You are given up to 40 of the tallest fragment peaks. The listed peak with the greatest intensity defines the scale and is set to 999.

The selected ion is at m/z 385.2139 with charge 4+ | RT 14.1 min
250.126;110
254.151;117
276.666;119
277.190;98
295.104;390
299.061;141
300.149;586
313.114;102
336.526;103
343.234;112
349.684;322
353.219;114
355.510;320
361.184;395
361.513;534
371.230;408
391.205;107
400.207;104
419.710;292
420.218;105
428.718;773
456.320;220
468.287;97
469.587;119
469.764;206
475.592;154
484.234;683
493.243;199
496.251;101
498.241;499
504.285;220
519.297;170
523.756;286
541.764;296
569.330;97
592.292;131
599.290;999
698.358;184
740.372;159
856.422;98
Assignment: IKLTPEGTVTHEGR (confidence 99%)
Mods: none | Molecular formula: C66H112N20O22 | Mass error: +0.3 ppm | Explained intensity: 66% | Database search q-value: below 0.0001 | Protein: Uncharacterized protein (MXAN_1418, Q1DCE8) | Precursor neutral mass: 1536.826 Da | Residues the ladder does not order: K2-L3, E12-R14
Explained peaks:
250.126;110 unknown
254.151;117 unknown
276.666;119 unknown
277.190;98 b5^2
295.104;390 unknown
299.061;141 unknown
300.149;586 y5^2
313.114;102 unknown
336.526;103 unknown
343.234;112 int(KLT)
349.684;322 y6^2
353.219;114 unknown
355.510;320 unknown
361.184;395 y3
361.513;534 y10^3
371.230;408 unknown
391.205;107 y7-18^2
400.207;104 y7^2
419.710;292 y8-18^2
420.218;105 unknown
428.718;773 y8^2
456.320;220 b4
468.287;97 unknown
469.587;119 unknown
469.764;206 unknown
475.592;154 y13^3
484.234;683 y9-18^2
493.243;199 y9^2
496.251;101 unknown
498.241;499 y4
504.285;220 unknown
519.297;170 unknown
523.756;286 unknown
541.764;296 y10^2
569.330;97 unknown
592.292;131 y11^2
599.290;999 y5
698.358;184 y6
740.372;159 unknown
856.422;98 y8

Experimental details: The analysed material came from Myxococcus xanthus DK 1622. Conditions of this sample: strain: DK1622 background; material: cells. Peptides were generated by digestion with trypsin. The peptide ions were fragmented by HCD; the mass spectrometer was Orbitrap Exploris 480.